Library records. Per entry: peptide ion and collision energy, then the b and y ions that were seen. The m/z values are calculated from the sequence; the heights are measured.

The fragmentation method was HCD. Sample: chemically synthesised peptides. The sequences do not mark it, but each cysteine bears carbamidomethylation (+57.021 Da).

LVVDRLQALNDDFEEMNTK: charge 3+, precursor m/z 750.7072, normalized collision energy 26
147.113|1 "y1"
213.160|5 "b2"
248.160|1 "y2"
448.272|3 "b8++"
493.244|1 "y4"
622.286|3 "y5"
750.396|100 "b13++"
824.499|3 "b7"
895.536|4 "b8"
898.398|3 "y7"
969.947|1 "y16++"
1008.620|2 "b9"
1013.424|2 "y8"
1019.481|14 "y17++"
1069.015|2 "y18++"
1128.451|2 "y9"
1242.494|3 "y10"

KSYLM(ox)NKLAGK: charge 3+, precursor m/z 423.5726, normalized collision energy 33
147.113|50 "y1"
204.134|96 "y2"
216.134|10 "b2"
275.171|100 "y3"
379.198|13 "b3"
388.255|76 "y4"
389.218|12 "y7++"
445.760|31 "y8++"
492.282|20 "b4"
497.773|4 "b8++"
516.350|28 "y5"
527.292|16 "y9++"
570.808|23 "y10++"
630.393|48 "y6"
753.360|7 "b6"
777.429|45 "y7"
881.455|5 "b7"
890.513|34 "y8"

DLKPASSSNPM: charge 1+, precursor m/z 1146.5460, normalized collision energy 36
150.058|1 "y1"
229.118|5 "b2"
247.111|83 "y2"
357.213|10 "b3"
361.154|13 "y3"
448.186|2 "y4"
454.266|17 "b4"
525.303|32 "b5"
612.335|23 "b6"
622.250|5 "y6"
693.287|2 "y7"
699.367|16 "b7"
786.399|17 "b8"
790.340|100 "y8"
900.442|59 "b9"
918.435|21 "y9"
997.495|4 "b10"
1031.519|11 "y10"

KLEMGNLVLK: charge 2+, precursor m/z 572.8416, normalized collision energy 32
147.113|44 "y1"
242.186|22 "b2"
260.197|50 "y2"
359.265|12 "y3"
371.229|10 "b3"
393.713|4 "b7++"
472.349|5 "y4"
499.789|1 "b9++"
502.269|5 "b4"
508.794|1 "y9++"
559.291|2 "b5"
586.392|3 "y5"
643.414|21 "y6"
673.334|17 "b6"
774.454|40 "y7"
786.418|35 "b7"
885.486|56 "b8"
903.497|100 "y8"
998.570|15 "b9"
1016.581|66 "y9"

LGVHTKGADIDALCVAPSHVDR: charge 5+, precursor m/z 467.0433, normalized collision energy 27
171.113|9 "b2"
175.119|10 "y1"
263.640|9 "y4++"
290.146|4 "y2"
294.159|3 "y8+++"
307.156|8 "y5++"
347.503|19 "y9+++"
355.683|100 "y6++"
369.865|3 "b11+++"
385.198|5 "y10+++"
389.214|10 "y3"
391.201|64 "y7++"
393.544|4 "b12+++"
440.238|11 "b9++"
440.735|29 "y8++"
496.780|13 "b10++"
508.288|4 "b5"
520.751|47 "y9++"
526.273|9 "y4"
554.293|42 "b11++"
577.293|4 "y10++"
589.812|80 "b12++"
613.305|19 "y5"
646.354|22 "b13++"
670.325|4 "y12++"
681.354|6 "b20+++"
710.358|56 "y6"
781.395|34 "y7"
879.468|5 "b9"
880.464|7 "y8"
1178.616|5 "b12"

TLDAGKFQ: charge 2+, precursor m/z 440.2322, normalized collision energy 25
147.076|2 "y1"
215.139|30 "b2"
294.145|4 "y2"
330.166|9 "b3"
333.166|1 "y6++"
389.708|2 "y7++"
401.203|1 "b4"
422.240|2 "y3"
479.261|12 "y4"
550.298|18 "y5"
586.320|1 "b6"
665.325|100 "y6"
733.388|1 "b7"
778.409|3 "y7"

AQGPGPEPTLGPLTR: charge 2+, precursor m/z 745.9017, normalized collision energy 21
175.119|2 "y1"
200.103|4 "b2"
257.124|3 "b3"
276.167|1 "y2"
354.177|1 "b4"
411.199|4 "b5"
486.303|3 "y4"
508.251|1 "b6"
540.806|2 "y10++"
543.325|8 "y5"
569.317|1 "y11++"
617.843|50 "y12++"
637.294|8 "b7"
646.354|100 "y13++"
656.409|3 "y6"
710.383|3 "y14++"
757.457|1 "y7"
835.394|1 "b9"
854.509|16 "y8"
948.479|4 "b10"
983.552|1 "y9"
1005.500|1 "b11"
1080.605|8 "y10"
1137.626|2 "y11"
1215.637|1 "b13"
1234.679|3 "y12"
1291.700|6 "y13"
1316.684|1 "b14"

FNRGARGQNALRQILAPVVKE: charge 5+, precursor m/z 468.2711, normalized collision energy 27
148.060|4 "y1"
276.155|12 "y2"
286.176|48 "y5++"
321.695|2 "y6++"
334.506|1 "b9+++"
351.693|1 "b6++"
358.185|1 "b10+++"
375.224|13 "y3"
444.233|1 "b8++"
447.913|2 "b12+++"
474.292|8 "y4"
490.599|35 "b13+++"
501.255|6 "b9++"
528.294|91 "b14+++"
536.773|1 "b10++"
565.989|72 "b15+++"
571.345|36 "y5"
589.668|100 "b16+++"
622.019|1 "b17+++"
642.382|6 "y6"
655.041|6 "b18+++"
688.064|1 "b19+++"